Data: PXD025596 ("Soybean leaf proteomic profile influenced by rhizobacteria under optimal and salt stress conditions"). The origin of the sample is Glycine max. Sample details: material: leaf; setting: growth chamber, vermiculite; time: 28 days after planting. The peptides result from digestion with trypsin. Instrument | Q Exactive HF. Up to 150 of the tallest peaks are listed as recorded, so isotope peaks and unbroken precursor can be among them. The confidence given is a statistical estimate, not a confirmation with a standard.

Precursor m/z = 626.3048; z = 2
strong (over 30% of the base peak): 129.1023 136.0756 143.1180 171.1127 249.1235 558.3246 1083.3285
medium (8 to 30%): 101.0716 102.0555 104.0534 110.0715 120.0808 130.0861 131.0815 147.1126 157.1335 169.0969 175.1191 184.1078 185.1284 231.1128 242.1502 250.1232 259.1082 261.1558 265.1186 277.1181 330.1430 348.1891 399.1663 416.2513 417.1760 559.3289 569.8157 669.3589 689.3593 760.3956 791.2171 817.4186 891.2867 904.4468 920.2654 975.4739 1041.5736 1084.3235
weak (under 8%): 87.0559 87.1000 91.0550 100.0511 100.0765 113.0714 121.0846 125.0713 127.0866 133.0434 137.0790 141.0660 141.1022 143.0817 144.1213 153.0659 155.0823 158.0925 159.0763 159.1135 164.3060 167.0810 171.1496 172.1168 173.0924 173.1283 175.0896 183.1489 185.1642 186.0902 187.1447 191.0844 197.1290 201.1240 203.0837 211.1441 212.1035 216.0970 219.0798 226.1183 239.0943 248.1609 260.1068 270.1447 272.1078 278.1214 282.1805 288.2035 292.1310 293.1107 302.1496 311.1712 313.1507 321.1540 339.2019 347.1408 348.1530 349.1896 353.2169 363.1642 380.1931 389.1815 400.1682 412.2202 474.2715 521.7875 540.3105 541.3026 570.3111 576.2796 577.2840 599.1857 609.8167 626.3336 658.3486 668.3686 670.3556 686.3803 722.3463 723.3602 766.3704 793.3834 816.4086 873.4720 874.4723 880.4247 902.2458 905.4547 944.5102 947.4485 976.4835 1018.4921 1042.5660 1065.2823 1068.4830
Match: EFASMQPLSNK (confident)
Modified residues: none; Molecular formula: C54H86N14O18S; Precursor mass error: -1.2 ppm; Matched intensity: 35%; Cleavages seen: 8 of 10; Neutral mass: 1250.595 Da; Order not shown by the fragments: E1-F2, P7-L8
Annotation:
87.0559: Imm-N
101.0716: Imm-Q
102.0555: a1
104.0534: Imm-M
120.0808: Imm-F
121.0846: Imm-F isotope
129.1023: y1-18
130.0861: y1-17
147.1126: y1
249.1235: a2
259.1082: b2-18
261.1558: y2
277.1181: b2
278.1214: b2 isotope
330.1430: b3-18
339.2019: int(QPL)
347.1408: int(SMQ)
348.1530: b3
348.1891: y3
349.1896: y3 isotope
412.2202: int(PLSN)
417.1760: b4-18
540.3105: y5-18
541.3026: y5-17
558.3246: y5
559.3289: y5 isotope
668.3686: y6-18
669.3589: y6-17
686.3803: y6
817.4186: y7
904.4468: y8
905.4547: y8 isotope
975.4739: y9
976.4835: y9 isotope
Another precursor seems to contribute: NPPALALC[Carbamidomethyl]PATK/2 at m/z 626.84, with b2 212.1035, y2 248.1609, b4 380.1931, y4 416.2513, y5 576.2796, y6 689.3593, y7 760.3956, y10 1041.5736